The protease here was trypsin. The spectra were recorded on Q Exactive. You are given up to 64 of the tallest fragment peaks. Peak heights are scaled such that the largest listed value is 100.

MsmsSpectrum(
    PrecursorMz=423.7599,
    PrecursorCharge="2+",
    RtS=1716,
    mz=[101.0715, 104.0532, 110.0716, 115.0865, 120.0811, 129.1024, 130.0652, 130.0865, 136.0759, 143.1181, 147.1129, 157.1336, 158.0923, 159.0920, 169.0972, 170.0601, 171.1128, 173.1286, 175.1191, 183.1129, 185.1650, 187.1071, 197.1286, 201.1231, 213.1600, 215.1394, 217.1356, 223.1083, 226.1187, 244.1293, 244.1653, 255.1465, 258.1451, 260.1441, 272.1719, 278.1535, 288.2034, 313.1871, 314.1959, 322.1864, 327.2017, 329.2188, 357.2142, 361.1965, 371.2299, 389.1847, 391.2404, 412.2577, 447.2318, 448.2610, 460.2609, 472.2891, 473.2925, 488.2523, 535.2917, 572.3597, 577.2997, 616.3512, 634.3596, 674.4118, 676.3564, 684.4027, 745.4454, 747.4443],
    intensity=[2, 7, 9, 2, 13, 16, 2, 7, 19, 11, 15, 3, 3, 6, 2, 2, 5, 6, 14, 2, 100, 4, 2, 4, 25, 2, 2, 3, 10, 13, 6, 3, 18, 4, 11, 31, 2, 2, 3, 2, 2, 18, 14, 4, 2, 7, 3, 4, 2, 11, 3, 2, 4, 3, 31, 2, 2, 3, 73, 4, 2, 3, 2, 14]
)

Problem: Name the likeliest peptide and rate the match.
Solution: VIVSGLMK [99%]

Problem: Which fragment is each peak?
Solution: {"imm. M": 104.05, "y1-H2O": 129.10, "y1-NH3": 130.09, "internal GL-CO": 143.12, "y1": 147.11, "internal VS-H2O": 169.10, "internal GL": 171.11, "a2": 185.17, "internal VS": 187.11, "b2": 213.16, "internal VSG-H2O": 226.12, "internal VSG": 244.13, "internal SGL": 258.15, "y2-H2O": 260.14, "y2": 278.15, "internal IVSG": 357.21, "internal SGLM": 389.18, "y3": 391.24, "y4": 448.26, "y5": 535.29, "y6-H2O": 616.35, "y6": 634.36, "y7": 747.44}

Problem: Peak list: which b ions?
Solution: b2.

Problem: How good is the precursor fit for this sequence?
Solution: Theoretical m/z = 423.7595, thus error = +0.9 ppm.

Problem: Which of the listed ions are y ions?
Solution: y1, y2, y3, y4, y5, y6 and y7.